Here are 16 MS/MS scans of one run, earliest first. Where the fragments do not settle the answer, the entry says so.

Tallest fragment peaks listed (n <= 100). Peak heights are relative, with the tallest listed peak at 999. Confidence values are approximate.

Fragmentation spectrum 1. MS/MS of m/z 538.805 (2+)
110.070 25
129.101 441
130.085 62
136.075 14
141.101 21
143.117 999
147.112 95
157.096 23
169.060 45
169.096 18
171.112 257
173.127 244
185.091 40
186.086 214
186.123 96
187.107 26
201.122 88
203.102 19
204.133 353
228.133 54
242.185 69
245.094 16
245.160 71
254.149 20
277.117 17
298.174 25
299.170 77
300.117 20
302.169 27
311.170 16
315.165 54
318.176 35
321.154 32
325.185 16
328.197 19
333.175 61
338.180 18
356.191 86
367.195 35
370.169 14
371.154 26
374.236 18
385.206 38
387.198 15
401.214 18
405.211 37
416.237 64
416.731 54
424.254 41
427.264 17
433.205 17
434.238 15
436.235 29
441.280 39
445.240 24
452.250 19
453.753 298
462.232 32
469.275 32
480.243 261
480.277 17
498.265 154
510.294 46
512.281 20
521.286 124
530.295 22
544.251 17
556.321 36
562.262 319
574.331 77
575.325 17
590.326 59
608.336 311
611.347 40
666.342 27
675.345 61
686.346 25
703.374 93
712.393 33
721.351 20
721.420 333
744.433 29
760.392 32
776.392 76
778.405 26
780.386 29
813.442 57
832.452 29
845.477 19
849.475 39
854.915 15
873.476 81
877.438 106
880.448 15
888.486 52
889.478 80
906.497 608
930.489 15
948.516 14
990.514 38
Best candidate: GIGQIKFEGK
Est. probability: 99%
Marked peaks:
mz,ion
129.10,y1-H2O
130.09,y1-NH3
143.12,a2
147.11,y1
171.11,b2
186.09,internal GQ
187.11,y2-NH3
204.13,y2
228.13,b3
242.19,internal IK
277.12,internal FE
299.17,internal IGQ
315.17,y3-H2O
328.20,a4
333.18,y3
338.18,b4-H2O
356.19,b4
387.20,internal KFE-H2O
405.21,internal KFE
416.24,y7-H2O 2+
416.73,y7-NH3 2+
427.26,internal GQIK
441.28,a5
445.24,y8-NH3 2+
452.25,b5-NH3
453.75,y8 2+
462.23,y4-H2O
469.28,b5
480.24,y4
510.29,y9 2+
530.30,precursor-NH3 2+
590.33,y5-H2O
608.34,y5
721.42,y6
744.43,b7
832.45,y7-NH3
845.48,a8
849.48,y7
873.48,b8
888.49,y8-H2O
889.48,y8-NH3
906.50,y8
Probably co-isolated: GKPSDAVLHKEPLNYENIK (4+), giving b2 186.12, y3 374.24, y5 666.34, y6 780.39, y8 990.51

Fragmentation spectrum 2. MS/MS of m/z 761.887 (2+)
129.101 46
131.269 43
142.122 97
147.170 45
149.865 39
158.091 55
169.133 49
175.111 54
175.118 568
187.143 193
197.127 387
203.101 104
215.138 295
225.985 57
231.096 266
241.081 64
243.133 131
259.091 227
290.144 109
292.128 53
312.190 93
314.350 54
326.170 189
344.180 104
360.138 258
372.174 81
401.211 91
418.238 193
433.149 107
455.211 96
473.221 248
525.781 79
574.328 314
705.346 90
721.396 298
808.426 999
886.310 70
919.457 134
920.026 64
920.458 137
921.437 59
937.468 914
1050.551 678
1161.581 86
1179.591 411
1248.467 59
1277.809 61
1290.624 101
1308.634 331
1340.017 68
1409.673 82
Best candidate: LTEELESFGVKDR
Est. probability: 99%
Marked peaks:
mz,ion
158.09,y1-NH3
175.12,y1
187.14,a2
197.13,b2-H2O
203.10,internal TE-CO
215.14,b2
231.10,internal TE
241.08,internal EE-H2O
243.13,internal EL
259.09,internal EE
290.14,y2
292.13,internal SFG
326.17,b3-H2O
344.18,b3
360.14,internal TEE
372.17,internal EEL
401.21,y3-NH3
418.24,y3
455.21,b4-H2O
473.22,b4
525.78,y9 2+
574.33,y5
705.35,y12 2+
721.40,y6
808.43,y7
919.46,y8-H2O
920.46,y8-H2O M+1
937.47,y8
1050.55,y9
1161.58,y10-H2O
1179.59,y10
1290.62,y11-H2O
1308.63,y11
1409.67,y12

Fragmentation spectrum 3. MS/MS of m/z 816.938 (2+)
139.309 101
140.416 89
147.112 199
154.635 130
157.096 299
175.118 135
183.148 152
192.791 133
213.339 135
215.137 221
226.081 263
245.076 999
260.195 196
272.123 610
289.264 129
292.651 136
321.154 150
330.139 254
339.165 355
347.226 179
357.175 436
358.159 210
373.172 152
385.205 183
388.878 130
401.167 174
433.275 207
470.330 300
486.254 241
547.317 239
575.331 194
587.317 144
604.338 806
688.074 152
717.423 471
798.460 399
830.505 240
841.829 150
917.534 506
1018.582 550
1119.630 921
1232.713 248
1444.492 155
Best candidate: GVDELTTSLIGNGTKK
Est. probability: 99%
Marked peaks:
mz,ion
147.11,y1
157.10,b2
215.14,internal LT
245.08,internal DE
272.12,b3
330.14,internal GNGT
358.16,internal DEL
373.17,a4
401.17,b4
433.28,y4
547.32,y5
587.32,y6-NH3
604.34,y6
717.42,y7
830.51,y8
917.53,y9
1018.58,y10
1119.63,y11
1232.71,y12

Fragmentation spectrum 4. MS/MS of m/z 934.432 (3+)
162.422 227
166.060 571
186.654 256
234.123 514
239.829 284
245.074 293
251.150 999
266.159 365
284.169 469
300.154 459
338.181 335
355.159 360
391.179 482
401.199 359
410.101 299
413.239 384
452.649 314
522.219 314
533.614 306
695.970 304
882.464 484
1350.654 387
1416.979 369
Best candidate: IHSGDEIM[Oxidation]M[Oxidation]DLKDDSQELSVEIHK
Est. probability: 60%
Marked peaks:
mz,ion
251.15,b2
284.17,y2
338.18,b3
413.24,y7 2+

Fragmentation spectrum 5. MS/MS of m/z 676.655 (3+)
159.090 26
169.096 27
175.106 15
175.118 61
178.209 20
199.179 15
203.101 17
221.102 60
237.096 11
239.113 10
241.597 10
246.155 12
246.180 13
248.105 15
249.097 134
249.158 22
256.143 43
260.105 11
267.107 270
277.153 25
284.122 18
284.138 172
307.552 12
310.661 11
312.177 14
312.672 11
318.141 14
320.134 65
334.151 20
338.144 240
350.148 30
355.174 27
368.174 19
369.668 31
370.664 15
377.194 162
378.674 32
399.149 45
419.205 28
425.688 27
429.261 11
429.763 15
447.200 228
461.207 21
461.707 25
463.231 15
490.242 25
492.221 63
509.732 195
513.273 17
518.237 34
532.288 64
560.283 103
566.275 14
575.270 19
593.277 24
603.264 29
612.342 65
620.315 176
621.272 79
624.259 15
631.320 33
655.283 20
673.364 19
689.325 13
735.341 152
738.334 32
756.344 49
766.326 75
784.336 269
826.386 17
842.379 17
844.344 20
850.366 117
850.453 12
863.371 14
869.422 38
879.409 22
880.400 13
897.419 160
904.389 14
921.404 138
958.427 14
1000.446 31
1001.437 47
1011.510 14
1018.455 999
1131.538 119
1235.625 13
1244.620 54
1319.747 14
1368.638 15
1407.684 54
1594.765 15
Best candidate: EHAPWYIIPADDKDMAR
Est. probability: 99%
Marked peaks:
mz,ion
159.09,Imm-W
169.10,internal AP
175.12,y1
239.11,a2
246.16,y2
249.10,b2-H2O
249.16,internal YI-CO
256.14,internal PW-CO
267.11,b2
277.15,internal YI
284.12,internal PAD
284.14,internal PW
310.66,y5 2+
320.13,b3-H2O
338.14,b3
350.15,internal WY
355.17,internal APW
368.17,y6 2+
377.19,y3
399.15,internal PADD
425.69,y7 2+
447.20,internal PWY
461.21,y8 2+
461.71,y8 2+ M+1
463.23,internal WYI
492.22,y4
509.73,y9 2+
518.24,internal APWY
560.28,internal PWYI
566.28,y10 2+
593.28,a5
603.26,b5-H2O
620.32,y5
621.27,b5
673.36,internal PWYII
735.34,y6
756.34,a6
766.33,b6-H2O
784.34,b6
826.39,b14 2+
850.37,y7
869.42,a7
879.41,b7-H2O
897.42,b7
921.40,y8
1000.45,y9-H2O
1001.44,y9-NH3
1018.46,y9
1131.54,y10
1244.62,y11
1407.68,y12

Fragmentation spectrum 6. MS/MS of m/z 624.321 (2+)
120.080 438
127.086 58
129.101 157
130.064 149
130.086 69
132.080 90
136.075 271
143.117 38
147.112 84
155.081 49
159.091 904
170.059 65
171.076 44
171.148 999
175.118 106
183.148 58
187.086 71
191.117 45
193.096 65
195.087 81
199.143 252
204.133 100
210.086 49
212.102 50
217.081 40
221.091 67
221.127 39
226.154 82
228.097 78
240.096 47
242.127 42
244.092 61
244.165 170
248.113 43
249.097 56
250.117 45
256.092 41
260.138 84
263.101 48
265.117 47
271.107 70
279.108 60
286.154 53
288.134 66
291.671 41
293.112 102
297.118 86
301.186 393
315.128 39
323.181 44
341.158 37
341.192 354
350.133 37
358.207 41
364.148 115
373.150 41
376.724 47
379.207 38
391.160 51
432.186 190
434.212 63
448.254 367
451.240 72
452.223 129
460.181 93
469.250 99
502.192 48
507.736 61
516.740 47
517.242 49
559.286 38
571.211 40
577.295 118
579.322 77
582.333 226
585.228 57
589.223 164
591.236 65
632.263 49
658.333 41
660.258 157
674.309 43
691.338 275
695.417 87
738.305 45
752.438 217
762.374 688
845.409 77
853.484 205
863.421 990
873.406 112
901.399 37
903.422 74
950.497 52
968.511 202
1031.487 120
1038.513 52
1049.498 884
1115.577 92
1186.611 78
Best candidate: VVWTANEFGPK
Est. probability: 99%
Marked peaks:
mz,ion
120.08,Imm-F
127.09,internal GP-CO
129.10,y1-H2O
130.09,y1-NH3
147.11,y1
155.08,internal GP
159.09,Imm-W
171.15,a2
199.14,b2
226.15,y2-H2O
244.09,internal NE
244.17,y2
260.14,internal WT-CO
286.15,internal VW
288.13,internal WT
297.12,internal ANE-H2O
301.19,y3
315.13,internal ANE
373.15,internal NEF-H2O
391.16,internal NEF
448.25,y4
516.74,y9-NH3 2+
517.24,y9-NH3 2+ M+1
559.29,y5-H2O
577.30,y5
674.31,y6-NH3
691.34,y6
762.37,y7
845.41,y8-H2O
863.42,y8
1031.49,y9-H2O
1049.50,y9

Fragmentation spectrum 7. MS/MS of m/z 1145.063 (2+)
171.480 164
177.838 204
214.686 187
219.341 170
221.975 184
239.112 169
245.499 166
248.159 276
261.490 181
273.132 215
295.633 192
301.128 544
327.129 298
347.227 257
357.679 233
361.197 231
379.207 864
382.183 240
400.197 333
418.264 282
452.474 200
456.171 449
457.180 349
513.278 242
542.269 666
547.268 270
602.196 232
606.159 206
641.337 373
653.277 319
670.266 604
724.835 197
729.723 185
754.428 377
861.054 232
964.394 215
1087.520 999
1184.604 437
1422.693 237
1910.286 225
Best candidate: IQHYVLSM[Oxidation]TIPNDEVDAVTK
Est. probability: 90%
Marked peaks:
mz,ion
248.16,y2
327.13,internal PND
347.23,y3
361.20,b3-H2O
379.21,b3
400.20,internal HYV
418.26,y4
456.17,internal PNDE
513.28,internal HYVL
542.27,b4
641.34,b5
670.27,internal PNDEVD
1087.52,y10
1184.60,b10-H2O

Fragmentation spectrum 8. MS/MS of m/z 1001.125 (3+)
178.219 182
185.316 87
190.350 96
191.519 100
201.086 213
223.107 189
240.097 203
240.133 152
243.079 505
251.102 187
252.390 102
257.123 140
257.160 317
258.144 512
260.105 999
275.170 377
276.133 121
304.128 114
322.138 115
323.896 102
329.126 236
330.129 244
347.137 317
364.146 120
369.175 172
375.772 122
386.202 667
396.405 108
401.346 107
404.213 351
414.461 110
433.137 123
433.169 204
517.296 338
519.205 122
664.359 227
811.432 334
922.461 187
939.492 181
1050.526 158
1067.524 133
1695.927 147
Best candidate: MQSYAEEAVSAHM[Oxidation]QNLQQQFFIEQK
Est. probability: 90%
Marked peaks:
mz,ion
201.09,internal AE
223.11,internal SY-CO
243.08,b2-NH3
251.10,internal SY
257.12,internal QQ
257.16,y2-H2O
258.14,y2-NH3
260.11,b2
275.17,y2
276.13,internal QF
304.13,internal SYA-H2O
322.14,internal SYA
329.13,b3-H2O
330.13,internal AEE
347.14,b3
364.15,internal YAE
386.20,y3-H2O
404.21,y3
517.30,y4
664.36,y5
811.43,y6
922.46,y7-NH3
939.49,y7
1050.53,y8-NH3

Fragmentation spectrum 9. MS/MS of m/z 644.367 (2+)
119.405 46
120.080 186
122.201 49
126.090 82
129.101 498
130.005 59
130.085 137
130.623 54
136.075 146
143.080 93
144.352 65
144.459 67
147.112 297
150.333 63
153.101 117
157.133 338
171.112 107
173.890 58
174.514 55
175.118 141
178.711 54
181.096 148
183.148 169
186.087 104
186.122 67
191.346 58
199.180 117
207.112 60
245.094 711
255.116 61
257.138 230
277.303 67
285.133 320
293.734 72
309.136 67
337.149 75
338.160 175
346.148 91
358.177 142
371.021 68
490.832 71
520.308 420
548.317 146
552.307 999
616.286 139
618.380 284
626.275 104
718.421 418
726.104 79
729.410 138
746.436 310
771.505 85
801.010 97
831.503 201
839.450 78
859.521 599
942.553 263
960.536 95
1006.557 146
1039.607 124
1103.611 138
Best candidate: ALPM[Oxidation]IQTIGSLK
Est. probability: 99%
Marked peaks:
mz,ion
129.10,y1-H2O
130.09,y1-NH3
147.11,y1
157.13,a2
358.18,internal LPM[Oxidation]
520.31,y10-CH4SO 2+
552.31,y10 2+
618.38,y6
729.41,y7-NH3
746.44,y7
859.52,y8
942.55,y9-CH4SO
1006.56,y9
1039.61,y10-CH4SO
1103.61,y10

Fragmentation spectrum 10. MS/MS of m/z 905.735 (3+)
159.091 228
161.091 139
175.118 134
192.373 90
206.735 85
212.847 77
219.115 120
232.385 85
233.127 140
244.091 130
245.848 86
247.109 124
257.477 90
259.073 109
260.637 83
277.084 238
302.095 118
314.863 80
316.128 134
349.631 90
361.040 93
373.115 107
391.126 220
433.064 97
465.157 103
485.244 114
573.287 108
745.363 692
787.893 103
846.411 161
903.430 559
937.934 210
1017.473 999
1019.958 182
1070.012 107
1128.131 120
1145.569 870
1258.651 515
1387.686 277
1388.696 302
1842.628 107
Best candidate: TSNEM[Oxidation]VYGEDWEIKNGTPYFYR
Est. probability: 90%
Marked peaks:
mz,ion
159.09,Imm-W
161.09,a2
175.12,y1
219.12,internal M[Oxidation]V-CO
244.09,internal NE
247.11,internal M[Oxidation]V
259.07,internal EM[Oxidation]-H2O
277.08,internal EM[Oxidation]
302.10,internal GED
316.13,internal WE
373.12,internal NEM[Oxidation]-H2O
391.13,internal NEM[Oxidation]
465.16,internal YGED
485.24,y3
573.29,y9 2+
745.36,y5
846.41,y6
903.43,y7
937.93,y15 2+
1017.47,y8
1145.57,y9
1258.65,y10
1387.69,y11
1388.70,y11 M+1

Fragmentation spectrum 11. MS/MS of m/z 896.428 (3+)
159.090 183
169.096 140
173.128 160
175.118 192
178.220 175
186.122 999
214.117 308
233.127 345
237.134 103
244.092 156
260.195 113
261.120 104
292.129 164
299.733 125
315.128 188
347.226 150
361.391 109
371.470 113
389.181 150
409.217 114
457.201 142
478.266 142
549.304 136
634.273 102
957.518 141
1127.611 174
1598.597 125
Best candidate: NVQDALDFNNYHEGIHTGIAMSLK
Est. probability: 90%
Marked peaks:
mz,ion
186.12,a2
214.12,b2
244.09,internal QD
260.20,y2
315.13,internal QDA
347.23,y3
409.22,internal GIHT
457.20,b4
478.27,y4
549.30,y5
957.52,y9
1127.61,y11

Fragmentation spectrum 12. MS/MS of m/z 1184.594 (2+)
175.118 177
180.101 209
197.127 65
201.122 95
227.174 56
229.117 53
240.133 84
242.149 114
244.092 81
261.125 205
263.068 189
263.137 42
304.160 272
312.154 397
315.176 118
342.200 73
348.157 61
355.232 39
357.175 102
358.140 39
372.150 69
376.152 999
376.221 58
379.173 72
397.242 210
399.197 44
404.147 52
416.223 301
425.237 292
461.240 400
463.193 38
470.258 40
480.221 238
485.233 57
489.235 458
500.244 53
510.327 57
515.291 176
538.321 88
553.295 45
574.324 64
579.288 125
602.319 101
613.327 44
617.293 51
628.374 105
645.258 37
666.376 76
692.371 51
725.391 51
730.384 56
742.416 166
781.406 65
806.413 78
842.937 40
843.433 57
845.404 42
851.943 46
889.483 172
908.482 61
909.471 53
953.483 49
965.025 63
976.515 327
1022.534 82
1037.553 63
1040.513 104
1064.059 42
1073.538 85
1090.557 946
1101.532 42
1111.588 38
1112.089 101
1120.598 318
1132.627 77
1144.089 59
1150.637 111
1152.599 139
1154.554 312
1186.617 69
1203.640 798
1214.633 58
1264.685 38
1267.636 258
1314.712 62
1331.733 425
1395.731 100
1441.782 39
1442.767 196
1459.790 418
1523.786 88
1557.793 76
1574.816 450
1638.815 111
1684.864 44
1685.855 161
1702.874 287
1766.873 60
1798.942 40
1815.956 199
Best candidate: IM[Oxidation]DILQDQKINSFNLVTGM[Oxidation]R
Est. probability: 99%
Marked peaks:
mz,ion
175.12,y1
197.13,b2-CH4SO
261.13,b2
312.15,b3-CH4SO
315.18,y3-CH4SO
342.20,internal DIL
348.16,a3
355.23,internal ILQ
357.18,internal LQD
358.14,b3-H2O
372.15,internal QDQ
376.15,b3
379.17,y3
416.22,y4-CH4SO
425.24,b4-CH4SO
461.24,a4
463.19,y4-NH3
470.26,internal DILQ
480.22,y4
485.23,internal LQDQ
489.24,b4
500.24,internal QDQK
515.29,y5-CH4SO
538.32,b5-CH4SO
574.32,a5
579.29,y5
602.32,b5
628.37,y6-CH4SO
666.38,b6-CH4SO
692.37,y6
742.42,y7-CH4SO
781.41,b7-CH4SO
806.41,y7
845.40,b7
889.48,y8-CH4SO
953.48,y8
976.52,y9-CH4SO
1037.55,b9-CH4SO
1040.51,y9
1090.56,y10-CH4SO
1150.64,b10-CH4SO
1152.60,precursor-CH4SO 2+
1154.55,y10
1203.64,y11-CH4SO
1214.63,b10
1264.69,b11-CH4SO
1267.64,y11
1331.73,y12-CH4SO
1395.73,y12
1459.79,y13-CH4SO
1523.79,y13
1574.82,y14-CH4SO
1638.82,y14
1702.87,y15-CH4SO
1766.87,y15
1815.96,y16-CH4SO

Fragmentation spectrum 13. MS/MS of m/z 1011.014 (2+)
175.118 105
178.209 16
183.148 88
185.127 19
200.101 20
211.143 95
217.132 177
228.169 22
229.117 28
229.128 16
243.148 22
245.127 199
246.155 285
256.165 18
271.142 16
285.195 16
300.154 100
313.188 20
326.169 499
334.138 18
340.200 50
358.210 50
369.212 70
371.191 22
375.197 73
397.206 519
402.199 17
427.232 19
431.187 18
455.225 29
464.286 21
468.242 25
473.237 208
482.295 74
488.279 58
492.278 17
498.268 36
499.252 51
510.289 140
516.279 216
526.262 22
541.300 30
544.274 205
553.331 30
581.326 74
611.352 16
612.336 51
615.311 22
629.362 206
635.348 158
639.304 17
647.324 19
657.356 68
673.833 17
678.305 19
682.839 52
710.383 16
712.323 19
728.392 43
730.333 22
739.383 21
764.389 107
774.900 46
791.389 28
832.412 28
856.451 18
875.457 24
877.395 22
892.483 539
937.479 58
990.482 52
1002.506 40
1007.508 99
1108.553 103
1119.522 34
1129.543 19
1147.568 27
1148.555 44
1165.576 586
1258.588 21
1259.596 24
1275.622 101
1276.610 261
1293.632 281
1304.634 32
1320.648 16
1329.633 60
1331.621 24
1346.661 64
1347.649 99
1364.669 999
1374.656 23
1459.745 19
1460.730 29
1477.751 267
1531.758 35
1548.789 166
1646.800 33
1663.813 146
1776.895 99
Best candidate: FPLDAIAQGTDKEFIEAR
Est. probability: 99%
Marked peaks:
mz,ion
175.12,y1
183.15,internal PL-CO
185.13,internal AI
200.10,internal AQ
211.14,internal PL
217.13,a2
229.12,internal LD
229.13,y2-NH3
245.13,b2
246.16,y2
256.17,internal AIA
300.15,internal LDA
326.17,internal PLD
340.20,b3-H2O
358.21,b3
371.19,internal DAIA
375.20,y3
397.21,internal PLDA
402.20,internal GTDK
455.23,b4-H2O
473.24,b4
488.28,y4
510.29,internal PLDAI
516.28,a5
526.26,b5-H2O
544.27,b5
581.33,internal PLDAIA
629.36,a6
635.35,y5
647.32,y11 2+
657.36,b6
673.83,y12-H2O 2+
682.84,y12 2+
710.38,b7-H2O
728.39,b7
739.38,y13 2+
764.39,y6
774.90,y14 2+
832.41,y15 2+
856.45,b8
875.46,y7-NH3
892.48,y7
937.48,y17 2+
990.48,y8-NH3
1002.51,precursor-NH3 2+
1007.51,y8
1108.55,y9
1129.54,b11
1147.57,y10-H2O
1148.56,y10-NH3
1165.58,y10
1275.62,y11-H2O
1276.61,y11-NH3
1293.63,y11
1346.66,y12-H2O
1347.65,y12-NH3
1364.67,y12
1459.75,y13-H2O
1460.73,y13-NH3
1477.75,y13
1531.76,y14-NH3
1548.79,y14
1646.80,y15-NH3
1663.81,y15
1776.90,y16

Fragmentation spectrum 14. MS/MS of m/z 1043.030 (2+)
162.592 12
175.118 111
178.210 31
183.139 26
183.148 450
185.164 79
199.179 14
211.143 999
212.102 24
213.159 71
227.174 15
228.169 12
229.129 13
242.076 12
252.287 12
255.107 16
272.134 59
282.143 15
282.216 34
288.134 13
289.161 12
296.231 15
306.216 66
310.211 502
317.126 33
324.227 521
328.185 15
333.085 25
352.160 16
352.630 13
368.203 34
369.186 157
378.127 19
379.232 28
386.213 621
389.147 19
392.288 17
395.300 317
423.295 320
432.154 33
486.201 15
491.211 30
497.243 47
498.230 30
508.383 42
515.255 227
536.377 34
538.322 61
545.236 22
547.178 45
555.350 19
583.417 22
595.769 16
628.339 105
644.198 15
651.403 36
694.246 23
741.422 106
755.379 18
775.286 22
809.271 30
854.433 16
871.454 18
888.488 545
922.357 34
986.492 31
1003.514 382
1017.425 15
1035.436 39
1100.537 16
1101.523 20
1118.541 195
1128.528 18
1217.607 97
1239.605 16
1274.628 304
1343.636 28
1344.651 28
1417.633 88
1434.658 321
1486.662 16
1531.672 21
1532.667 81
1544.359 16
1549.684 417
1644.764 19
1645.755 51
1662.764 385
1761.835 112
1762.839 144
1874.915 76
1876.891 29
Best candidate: LPLVIDC[Carbamidomethyl]GVDDFLIEPNR
Est. probability: 99%
Marked peaks:
mz,ion
175.12,y1
183.15,a2
185.16,internal LV-CO
199.18,internal LI-CO
211.14,b2
212.10,internal PN
213.16,internal LV
227.17,internal LI
272.13,y2-NH3
289.16,y2
296.23,a3
306.22,b3-H2O
310.21,internal PLV
317.13,internal C[Carbamidomethyl]GV
324.23,b3
328.19,internal VID
333.09,internal DC[Carbamidomethyl]G
368.20,y3-H2O
369.19,y3-NH3
378.13,internal DDF
386.21,y3
389.15,internal IDC[Carbamidomethyl]
395.30,a4
423.30,b4
432.15,internal DC[Carbamidomethyl]GV
491.21,internal DDFL
497.24,y4-H2O
498.23,y4-NH3
508.38,a5
515.26,y4
536.38,b5
538.32,internal PLVID
628.34,y5
651.40,b6
741.42,y6
871.45,y7-NH3
888.49,y7
986.49,y17 2+
1003.51,y8
1100.54,y9-H2O
1101.52,y9-NH3
1118.54,y9
1217.61,y10
1274.63,y11
1344.65,b12
1417.63,y12-NH3
1434.66,y12
1531.67,y13-H2O
1532.67,y13-NH3
1549.68,y13
1644.76,y14-H2O
1645.76,y14-NH3
1662.76,y14
1761.84,y15
1762.84,y15 M+1
1874.92,y16

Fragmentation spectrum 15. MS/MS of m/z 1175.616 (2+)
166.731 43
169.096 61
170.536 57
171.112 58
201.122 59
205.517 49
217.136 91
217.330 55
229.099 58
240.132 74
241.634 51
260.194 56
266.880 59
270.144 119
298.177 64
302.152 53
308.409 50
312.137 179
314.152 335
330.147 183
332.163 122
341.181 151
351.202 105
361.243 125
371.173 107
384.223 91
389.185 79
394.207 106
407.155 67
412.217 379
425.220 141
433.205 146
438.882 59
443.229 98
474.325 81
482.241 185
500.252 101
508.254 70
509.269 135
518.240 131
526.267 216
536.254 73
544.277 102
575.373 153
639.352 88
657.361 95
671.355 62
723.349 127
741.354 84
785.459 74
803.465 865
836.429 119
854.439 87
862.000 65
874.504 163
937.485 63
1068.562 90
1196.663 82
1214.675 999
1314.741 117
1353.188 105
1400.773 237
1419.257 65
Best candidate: ISMLGFDSVSVPATAAPMTITLK
Est. probability: 90%
Marked peaks:
mz,ion
169.10,internal PA
171.11,internal LG
201.12,b2
229.10,internal PM
240.13,internal AAP
260.19,y2
270.14,internal PAT
302.15,internal MLG
312.14,internal PMT-H2O
314.15,b3-H2O
330.15,internal PMT
332.16,b3
341.18,internal PATA
361.24,y3
371.17,internal AAPM
389.19,internal SMLG
407.16,internal GFDS
412.22,internal PATAA
433.21,internal LGFD
443.23,internal PMTI
474.33,y4
509.27,internal PATAAP
544.28,internal PMTIT
575.37,y5
657.36,internal PMTITL
785.46,y7-H2O
803.47,y7
874.50,y8
1196.66,y12-H2O
1214.68,y12
1400.77,y14

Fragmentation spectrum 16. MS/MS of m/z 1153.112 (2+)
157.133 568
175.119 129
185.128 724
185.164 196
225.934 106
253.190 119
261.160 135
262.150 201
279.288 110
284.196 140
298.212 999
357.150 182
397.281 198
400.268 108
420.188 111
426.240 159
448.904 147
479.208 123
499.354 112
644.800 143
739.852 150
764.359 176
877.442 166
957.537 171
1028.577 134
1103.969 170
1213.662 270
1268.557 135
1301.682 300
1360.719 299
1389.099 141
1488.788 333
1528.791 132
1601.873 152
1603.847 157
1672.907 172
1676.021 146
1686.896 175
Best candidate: GIGYELALQFANAGNQVLAISR
Est. probability: 90%
Marked peaks:
mz,ion
175.12,y1
262.15,y2
284.20,internal VLA
298.21,internal LAL
357.15,internal NAGN
397.28,internal VLAI
957.54,y9
1028.58,y10
1213.66,y12
1360.72,y13
1488.79,y14
1601.87,y15
1672.91,y16

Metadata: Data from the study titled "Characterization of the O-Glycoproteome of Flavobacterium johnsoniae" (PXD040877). Material from Flavobacterium johnsoniae UW101 was analysed. Conditions of this sample: strain: UW101; material: soluble fraction; extract: SDS-PAGE gel bands, trypsin digest. Proteins were digested with trypsin. The peptides were measured on Orbitrap Fusion Lumos.